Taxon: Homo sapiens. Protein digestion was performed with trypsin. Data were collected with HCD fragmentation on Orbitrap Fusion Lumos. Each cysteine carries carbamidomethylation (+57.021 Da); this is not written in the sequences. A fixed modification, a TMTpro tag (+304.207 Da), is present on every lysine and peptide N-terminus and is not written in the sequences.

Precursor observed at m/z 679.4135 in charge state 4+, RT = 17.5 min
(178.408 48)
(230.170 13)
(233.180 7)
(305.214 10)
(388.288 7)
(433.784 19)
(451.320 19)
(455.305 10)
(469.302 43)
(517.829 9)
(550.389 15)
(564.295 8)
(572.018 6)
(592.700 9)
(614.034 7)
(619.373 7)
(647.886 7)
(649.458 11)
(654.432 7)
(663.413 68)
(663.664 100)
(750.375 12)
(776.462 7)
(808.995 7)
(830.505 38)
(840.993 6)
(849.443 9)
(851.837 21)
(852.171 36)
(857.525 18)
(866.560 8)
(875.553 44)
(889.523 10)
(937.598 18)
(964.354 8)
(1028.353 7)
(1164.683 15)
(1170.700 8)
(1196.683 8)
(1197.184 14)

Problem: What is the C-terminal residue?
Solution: The residue is lysine (K).

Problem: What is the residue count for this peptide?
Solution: The peptide is 13 residues long.

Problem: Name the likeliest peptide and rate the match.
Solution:
* KEAPPM(ox)EKPEVVK (0.99)

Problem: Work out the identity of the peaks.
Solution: {"305.214": "whole tag", "433.784": "b2++", "451.320": "y1", "469.302": "b3++", "517.829": "b4++", "550.389": "y2", "614.034": "b8+++", "649.458": "y3", "654.432": "y6++", "663.413": "prec-CH4SO++++", "663.664": "prec-CH4SO++++ isotope", "808.995": "y9-CH4SO++", "840.993": "y9++", "857.525": "y10-CH4SO++", "866.560": "b2", "875.553": "y5", "889.523": "y10++", "937.598": "b3"}

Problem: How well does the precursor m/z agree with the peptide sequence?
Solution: That is an error of +2.0 ppm, since the calculated m/z is 679.4121.

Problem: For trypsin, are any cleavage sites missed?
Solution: missed=1; after K1.

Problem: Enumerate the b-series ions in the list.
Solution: b2, b3, b4 and b8.